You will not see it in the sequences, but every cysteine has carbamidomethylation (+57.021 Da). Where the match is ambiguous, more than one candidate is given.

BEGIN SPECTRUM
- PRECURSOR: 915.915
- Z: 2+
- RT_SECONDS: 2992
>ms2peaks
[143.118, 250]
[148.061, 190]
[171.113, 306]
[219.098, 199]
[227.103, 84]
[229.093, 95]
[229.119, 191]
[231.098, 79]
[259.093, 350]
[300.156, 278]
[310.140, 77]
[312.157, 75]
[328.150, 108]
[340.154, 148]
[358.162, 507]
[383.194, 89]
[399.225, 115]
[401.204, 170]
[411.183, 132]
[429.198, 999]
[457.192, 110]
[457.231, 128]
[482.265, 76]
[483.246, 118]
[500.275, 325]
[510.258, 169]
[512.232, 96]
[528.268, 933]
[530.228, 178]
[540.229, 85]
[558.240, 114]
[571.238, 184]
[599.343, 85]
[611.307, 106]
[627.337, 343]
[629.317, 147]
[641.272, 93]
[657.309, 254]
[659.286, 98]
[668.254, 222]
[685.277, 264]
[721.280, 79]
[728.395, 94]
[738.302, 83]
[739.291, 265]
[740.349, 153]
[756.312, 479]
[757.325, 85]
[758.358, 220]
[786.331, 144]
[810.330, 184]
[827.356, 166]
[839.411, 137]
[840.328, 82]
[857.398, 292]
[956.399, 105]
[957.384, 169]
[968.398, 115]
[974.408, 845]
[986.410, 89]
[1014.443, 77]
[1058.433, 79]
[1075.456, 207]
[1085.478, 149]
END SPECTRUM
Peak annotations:
ion	m/z
a2+	143.118
y1+	148.061
b2+	171.113
y2+	219.098
internal PE	227.103
internal NN	229.093
internal VE	229.119
internal ET	231.098
internal EE	259.093
b3+	300.156
internal ETP-H2O	310.140
internal ETP	328.150
internal VEE	358.162
a4+	401.204
b4+	429.198
internal ETPE	457.192
internal VEEV	457.231
a5+	500.275
b5-H2O+	510.258
b5+	528.268
internal PETEN	571.238
a6+	599.343
b6+	627.337
internal PETENN	685.277
b8-H2O+	839.411
y9-H2O+	956.399
y9-NH3+	957.384
y9+	974.408
y10-NH3+	1058.433
y10+	1075.456
What it could be:
1. AVEEVVETPETENNAAE [0.99]
Calculated monoisotopic mass: 1829.8167 Da
Matched intensity: 62%
Bond coverage: 9 of 16
Protein: Large ribosomal subunit protein bL17 (rplQ, D8E033)
Organism: Segatella baroniae
Order not fixed by the main ion series: A1-V2, P9-A15

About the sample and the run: Derived from Segatella baroniae B14. enzyme=trypsin. Fragment spectra were generated by HCD and measured on Q Exactive HF.